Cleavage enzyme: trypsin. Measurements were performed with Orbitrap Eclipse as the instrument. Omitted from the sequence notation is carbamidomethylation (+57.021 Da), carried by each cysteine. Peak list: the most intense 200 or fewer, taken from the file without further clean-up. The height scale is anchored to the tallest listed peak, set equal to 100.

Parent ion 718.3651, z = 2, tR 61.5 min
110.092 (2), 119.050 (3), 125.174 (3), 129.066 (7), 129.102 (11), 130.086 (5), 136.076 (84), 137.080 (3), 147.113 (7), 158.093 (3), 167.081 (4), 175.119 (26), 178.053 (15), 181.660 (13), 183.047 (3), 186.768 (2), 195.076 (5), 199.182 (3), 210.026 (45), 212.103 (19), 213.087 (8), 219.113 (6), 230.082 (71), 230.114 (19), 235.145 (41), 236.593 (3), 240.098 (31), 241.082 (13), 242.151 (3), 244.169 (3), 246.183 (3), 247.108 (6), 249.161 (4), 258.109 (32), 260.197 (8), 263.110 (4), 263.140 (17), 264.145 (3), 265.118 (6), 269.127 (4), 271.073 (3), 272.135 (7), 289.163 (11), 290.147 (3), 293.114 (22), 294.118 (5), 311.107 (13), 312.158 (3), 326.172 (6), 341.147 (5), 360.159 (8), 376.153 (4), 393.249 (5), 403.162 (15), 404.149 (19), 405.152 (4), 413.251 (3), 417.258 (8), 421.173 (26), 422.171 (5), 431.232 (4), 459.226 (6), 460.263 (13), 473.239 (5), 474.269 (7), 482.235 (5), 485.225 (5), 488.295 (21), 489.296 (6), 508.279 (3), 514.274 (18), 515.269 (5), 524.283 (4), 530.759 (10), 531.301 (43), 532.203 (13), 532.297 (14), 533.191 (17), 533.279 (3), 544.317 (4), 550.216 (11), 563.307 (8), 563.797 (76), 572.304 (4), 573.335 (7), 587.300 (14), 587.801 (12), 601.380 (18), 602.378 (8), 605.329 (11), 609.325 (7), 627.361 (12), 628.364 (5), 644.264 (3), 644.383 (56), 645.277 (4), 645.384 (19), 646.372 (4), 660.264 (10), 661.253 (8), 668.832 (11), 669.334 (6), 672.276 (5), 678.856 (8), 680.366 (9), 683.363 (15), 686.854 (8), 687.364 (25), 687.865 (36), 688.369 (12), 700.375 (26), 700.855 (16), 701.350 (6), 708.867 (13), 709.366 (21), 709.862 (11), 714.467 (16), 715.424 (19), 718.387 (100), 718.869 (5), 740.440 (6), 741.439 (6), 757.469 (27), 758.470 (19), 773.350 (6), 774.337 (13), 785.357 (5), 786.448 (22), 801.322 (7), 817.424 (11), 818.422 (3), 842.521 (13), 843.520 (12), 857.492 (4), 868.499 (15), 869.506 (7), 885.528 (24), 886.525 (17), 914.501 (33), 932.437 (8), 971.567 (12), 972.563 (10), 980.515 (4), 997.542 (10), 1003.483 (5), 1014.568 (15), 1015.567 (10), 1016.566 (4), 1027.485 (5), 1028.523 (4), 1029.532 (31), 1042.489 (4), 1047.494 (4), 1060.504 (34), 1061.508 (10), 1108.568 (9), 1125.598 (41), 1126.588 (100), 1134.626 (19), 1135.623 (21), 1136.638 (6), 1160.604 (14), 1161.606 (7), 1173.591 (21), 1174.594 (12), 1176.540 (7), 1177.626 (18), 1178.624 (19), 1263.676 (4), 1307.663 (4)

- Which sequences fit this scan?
  VYLGADHAGYELK, secure

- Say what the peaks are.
  129.102 y1-H2O, 130.086 y1-NH3, 136.076 imm Y, 137.080 imm Y M+1, 147.113 y1, 235.145 a2, 260.197 y2, 263.140 b2, 264.145 b2 M+1, 530.759 y10 2+, 587.300 y11 2+, 587.801 y11 2+ M+1, 609.325 y5, 668.832 y12 2+, 669.334 y12 2+ M+1, 680.366 y6, 709.366 p-H2O 2+, 709.862 p-H2O 2+ M+1, 817.424 y7, 818.422 y7 M+1, 932.437 y8, 1003.483 y9, 1042.489 y10-H2O, 1047.494 b10, 1060.504 y10, 1061.508 y10 M+1, 1173.591 y11, 1174.594 y11 M+1, 1176.540 b11